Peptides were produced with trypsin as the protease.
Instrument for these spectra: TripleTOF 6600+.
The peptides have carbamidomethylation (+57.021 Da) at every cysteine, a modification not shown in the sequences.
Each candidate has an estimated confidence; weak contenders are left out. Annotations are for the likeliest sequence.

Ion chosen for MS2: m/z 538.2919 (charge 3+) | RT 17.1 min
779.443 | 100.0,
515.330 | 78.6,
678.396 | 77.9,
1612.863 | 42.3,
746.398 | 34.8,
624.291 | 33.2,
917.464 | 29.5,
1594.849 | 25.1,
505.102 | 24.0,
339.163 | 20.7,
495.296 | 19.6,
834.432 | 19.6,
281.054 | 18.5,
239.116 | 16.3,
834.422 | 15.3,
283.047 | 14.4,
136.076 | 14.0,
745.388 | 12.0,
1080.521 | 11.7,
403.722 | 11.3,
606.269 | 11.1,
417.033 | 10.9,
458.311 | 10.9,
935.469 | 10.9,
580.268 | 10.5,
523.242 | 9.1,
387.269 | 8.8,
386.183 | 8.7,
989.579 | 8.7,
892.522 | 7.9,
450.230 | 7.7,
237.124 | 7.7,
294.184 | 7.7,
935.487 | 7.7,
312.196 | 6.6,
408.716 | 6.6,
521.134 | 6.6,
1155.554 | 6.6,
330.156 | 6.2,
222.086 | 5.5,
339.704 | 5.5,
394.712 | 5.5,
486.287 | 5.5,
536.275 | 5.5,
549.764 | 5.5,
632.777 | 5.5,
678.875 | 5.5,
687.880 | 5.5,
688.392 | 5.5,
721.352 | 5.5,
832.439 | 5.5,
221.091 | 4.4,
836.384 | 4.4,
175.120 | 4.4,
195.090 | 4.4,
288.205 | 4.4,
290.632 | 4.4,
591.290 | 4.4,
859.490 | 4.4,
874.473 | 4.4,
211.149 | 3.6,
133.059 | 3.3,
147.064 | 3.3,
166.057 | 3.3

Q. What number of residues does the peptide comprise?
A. 14 residues.

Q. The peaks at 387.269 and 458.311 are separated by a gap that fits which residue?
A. A residue mass of 71.037, that of alanine (A), matches the observed gap of 71.042.

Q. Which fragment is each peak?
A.
136.076 → immonium Y
175.120 → y1
221.091 → int YG
239.116 → b2
288.205 → y2
339.704 → y6++
386.183 → b3
387.269 → y3
408.716 → b7-H2O++
458.311 → y4
486.287 → y9-H2O++
495.296 → y9++
515.330 → y5
523.242 → b4
549.764 → b9++
606.269 → b5-H2O
624.291 → b5
678.396 → y6
678.875 → y12-H2O++
687.880 → y12++
721.352 → b6
779.443 → y7
834.422 → b7
892.522 → y8
917.464 → b8-H2O
935.469 → b8
989.579 → y9
1080.521 → b9-H2O
1155.554 → b10
1612.863 → parent

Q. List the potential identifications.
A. THFHTPITYGAVIR
ID confidence: 0.99